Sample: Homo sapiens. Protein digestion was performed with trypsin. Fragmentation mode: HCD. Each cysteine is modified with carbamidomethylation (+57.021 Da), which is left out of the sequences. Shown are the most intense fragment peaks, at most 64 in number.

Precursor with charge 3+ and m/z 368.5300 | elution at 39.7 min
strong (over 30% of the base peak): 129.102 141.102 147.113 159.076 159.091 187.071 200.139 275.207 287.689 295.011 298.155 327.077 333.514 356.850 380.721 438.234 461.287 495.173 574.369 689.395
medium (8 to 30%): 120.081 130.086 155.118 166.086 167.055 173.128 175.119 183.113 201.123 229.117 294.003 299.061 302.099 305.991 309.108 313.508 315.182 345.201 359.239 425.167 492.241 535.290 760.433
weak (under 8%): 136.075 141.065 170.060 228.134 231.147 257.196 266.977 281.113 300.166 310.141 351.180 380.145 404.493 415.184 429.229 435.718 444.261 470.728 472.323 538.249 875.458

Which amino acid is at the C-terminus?
K = lysine.

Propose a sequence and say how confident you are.
N(+0.98)LDADIWKK
Probability correct: 99%
Alternative assignments: none found

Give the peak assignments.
{"129.102": "y1-H2O", "130.086": "y1-NH3", "147.113": "y1", "159.091": "imm. W", "201.123": "a2", "229.117": "b2", "231.147": "y3++", "257.196": "y2-H2O", "275.207": "y2", "287.689": "y4++", "302.099": "internal DAD", "345.201": "y5++", "380.721": "y6++", "415.184": "b4", "429.229": "y7-H2O++", "438.234": "y7++", "444.261": "y3-NH3", "461.287": "y3", "470.728": "b8-NH3++", "574.369": "y4", "689.395": "y5", "760.433": "y6", "875.458": "y7"}

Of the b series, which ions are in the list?
b2 and b4.

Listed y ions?
y1, y2, y3, y4, y5, y6 and y7.